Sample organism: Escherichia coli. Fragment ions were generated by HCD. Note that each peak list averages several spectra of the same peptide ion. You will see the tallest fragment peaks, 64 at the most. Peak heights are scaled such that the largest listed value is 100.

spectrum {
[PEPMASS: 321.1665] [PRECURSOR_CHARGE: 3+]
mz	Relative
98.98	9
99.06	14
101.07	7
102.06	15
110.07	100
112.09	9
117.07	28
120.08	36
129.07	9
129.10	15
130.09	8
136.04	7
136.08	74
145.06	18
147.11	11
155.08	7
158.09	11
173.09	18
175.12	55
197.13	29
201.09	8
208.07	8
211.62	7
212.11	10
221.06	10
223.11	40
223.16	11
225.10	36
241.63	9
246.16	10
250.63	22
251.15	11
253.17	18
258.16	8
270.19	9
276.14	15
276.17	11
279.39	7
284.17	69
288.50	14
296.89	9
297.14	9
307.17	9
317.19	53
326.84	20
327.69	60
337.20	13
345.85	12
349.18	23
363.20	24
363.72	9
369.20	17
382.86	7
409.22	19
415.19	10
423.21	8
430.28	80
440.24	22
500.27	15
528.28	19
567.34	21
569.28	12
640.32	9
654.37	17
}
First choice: GSYSHLAAR (very strong)
Molecular formula: C41H64N14O13 | Monoisotopic mass: 960.4777 Da | From protein: Bifunctional chorismate mutase/prephenate dehydratase (pheA, P0A9J8) | Residues: 113-121 | Order taken from the database: G1-S2
Fragment ions:
immonium H: 110.07
y4: 430.28
immonium Y: 136.08
y5++: 284.17
y6++: 327.69
y1: 175.12
y3: 317.19
SH internal: 225.10
a2: 117.07
y5: 567.34
y7++: 409.22
b2: 145.06
y6: 654.37
HL-CO internal: 223.16
HL internal: 251.15
y1-NH3: 158.09
y2: 246.16
immonium R-NH3: 112.09